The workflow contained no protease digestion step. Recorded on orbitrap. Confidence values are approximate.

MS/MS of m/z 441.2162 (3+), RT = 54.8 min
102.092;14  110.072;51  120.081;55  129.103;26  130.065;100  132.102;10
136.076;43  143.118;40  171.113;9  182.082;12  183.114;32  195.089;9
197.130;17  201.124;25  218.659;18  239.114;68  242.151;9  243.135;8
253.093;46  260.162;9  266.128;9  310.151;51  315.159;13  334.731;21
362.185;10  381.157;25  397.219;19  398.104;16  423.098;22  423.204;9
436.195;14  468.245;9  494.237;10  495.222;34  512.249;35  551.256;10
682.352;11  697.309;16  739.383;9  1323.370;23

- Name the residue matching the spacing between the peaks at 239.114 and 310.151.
  Difference 71.037, in line with alanine (A) (residue mass 71.037).

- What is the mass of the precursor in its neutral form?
  Taking the proton mass 1.00728 off the m/z and then multiplying by 3 gives 1320.627 Da.

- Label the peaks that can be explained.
  H immonium 110.072, y1 132.102, b2 239.114, y2-H2O 242.151, y2-NH3 243.135, y2 260.162, b3 310.151, y3 397.219, y4-H2O 494.237, y4-NH3 495.222, y4 512.249, y6 682.352, b7 697.309

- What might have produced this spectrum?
  THAWSGGLDHQL 99%

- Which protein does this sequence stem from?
  Mitotic checkpoint protein BUB3 (BUB3, O43684), residues 68 to 79.

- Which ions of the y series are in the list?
  y1, y2, y3, y4 and y6.

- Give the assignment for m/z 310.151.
  m/z 310.151 is due to b3, that is, the first 3 residues (THA), charge 1+.

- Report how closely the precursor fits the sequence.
  The theoretical m/z is 441.2143, which gives an error of +4.3 ppm.